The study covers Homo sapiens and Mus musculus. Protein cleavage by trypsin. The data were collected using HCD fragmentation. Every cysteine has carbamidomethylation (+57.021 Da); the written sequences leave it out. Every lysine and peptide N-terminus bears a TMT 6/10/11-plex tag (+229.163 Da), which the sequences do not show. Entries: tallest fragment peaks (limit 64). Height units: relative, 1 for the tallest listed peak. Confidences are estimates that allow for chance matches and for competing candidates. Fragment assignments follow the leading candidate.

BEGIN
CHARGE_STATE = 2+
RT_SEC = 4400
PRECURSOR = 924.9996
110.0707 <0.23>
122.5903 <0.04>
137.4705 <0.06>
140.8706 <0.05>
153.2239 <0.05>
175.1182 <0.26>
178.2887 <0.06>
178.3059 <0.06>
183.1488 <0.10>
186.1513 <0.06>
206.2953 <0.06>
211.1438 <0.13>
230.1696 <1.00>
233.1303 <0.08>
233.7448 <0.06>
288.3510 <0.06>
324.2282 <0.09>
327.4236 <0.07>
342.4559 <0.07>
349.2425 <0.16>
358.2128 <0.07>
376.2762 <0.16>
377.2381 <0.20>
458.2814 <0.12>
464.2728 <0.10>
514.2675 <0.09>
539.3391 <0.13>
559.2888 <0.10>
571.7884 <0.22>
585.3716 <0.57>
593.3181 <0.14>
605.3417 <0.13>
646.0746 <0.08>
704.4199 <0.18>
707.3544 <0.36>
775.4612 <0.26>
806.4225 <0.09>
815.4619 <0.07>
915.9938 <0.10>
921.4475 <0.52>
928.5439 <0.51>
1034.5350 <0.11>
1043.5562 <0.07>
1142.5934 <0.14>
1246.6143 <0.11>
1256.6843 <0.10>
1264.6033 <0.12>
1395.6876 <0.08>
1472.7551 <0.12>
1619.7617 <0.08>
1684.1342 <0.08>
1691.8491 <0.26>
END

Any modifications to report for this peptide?
No.

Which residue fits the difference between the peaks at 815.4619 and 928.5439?
The spacing of 113.0820 matches leucine or isoleucine (L/I), whose residue mass is 113.0841.

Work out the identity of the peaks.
{"y1": 175.1182, "y5": 585.3716, "y7": 815.4619, "y8": 928.5439, "y11": 1256.6843, "y13": 1472.7551, "b1": 377.2381, "b2": 464.2728, "b3": 593.3181, "b4": 707.3544, "b5": 806.4225, "b6": 921.4475, "b7": 1034.5350, "y3-NH3": 358.2128, "b9-H2O": 1246.6143, "a1": 349.2425, "prec-H2O^2+": 915.9938, "internal-PI-CO": 183.1488, "internal-PI": 211.1438, "internal-PII": 324.2282, "cleaved tag": 230.1696}

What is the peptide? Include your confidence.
{"FSENVDLTEPIISR": "99%"}